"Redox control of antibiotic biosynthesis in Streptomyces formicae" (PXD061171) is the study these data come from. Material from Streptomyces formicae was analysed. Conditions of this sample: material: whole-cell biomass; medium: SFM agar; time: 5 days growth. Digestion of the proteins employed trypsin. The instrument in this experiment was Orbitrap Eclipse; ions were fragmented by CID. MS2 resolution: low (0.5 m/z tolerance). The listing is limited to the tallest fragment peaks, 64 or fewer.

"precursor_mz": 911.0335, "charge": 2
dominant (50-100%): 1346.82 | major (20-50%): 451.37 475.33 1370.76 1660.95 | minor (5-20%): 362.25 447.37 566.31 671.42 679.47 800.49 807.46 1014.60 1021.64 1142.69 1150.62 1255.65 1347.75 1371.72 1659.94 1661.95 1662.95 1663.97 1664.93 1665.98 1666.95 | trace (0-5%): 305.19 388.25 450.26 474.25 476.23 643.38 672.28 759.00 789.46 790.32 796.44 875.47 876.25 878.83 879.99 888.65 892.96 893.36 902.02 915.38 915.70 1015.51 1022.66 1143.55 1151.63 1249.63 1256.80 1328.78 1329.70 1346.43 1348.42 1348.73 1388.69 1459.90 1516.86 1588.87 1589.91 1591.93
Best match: (+304.21)-GIPVEDVQLDK(+304.21)
How sure: firm
Formula: C69[13C]14H139N15[15N]4O25; Calculated monoisotopic mass: 1820.0541 Da; Share of listed intensity explained: 73%; Protein: Acyl carrier protein (acpP, A0A291Q7K8); Location: 21-31; Taxon: Streptomyces formicae; Observed mass: 1820.052 Da; Order taken from the database: P3-V4
Ions assigned: y1+ = 451.37 | y2+ = 566.31 | y3+ = 679.47 | y4+ = 807.46 | y6+ = 1021.64 | y7+ = 1150.62 | y9+ = 1346.82 | y10+ = 1459.90 | b1+ = 362.25 | b2+ = 475.33 | b4+ = 671.42 | b5+ = 800.49 | b6+ = 915.38 | b7+ = 1014.60 | b8+ = 1142.69 | b9+ = 1255.65 | b10+ = 1370.76 | y4-NH3+ = 790.32 | y5-H2O+ = 888.65 | y9-H2O+ = 1328.78 | a2+ = 447.37 | precursor-H2O++ = 902.02 | b2+ 13C = 476.23 | b4+ 13C = 672.28 | b7+ 13C = 1015.51 | y6+ 13C = 1022.66 | b8+ 13C = 1143.55 | y7+ 13C = 1151.63 | b9+ 13C = 1256.80 | y9+ 13C = 1347.75 | b10+ 13C = 1371.72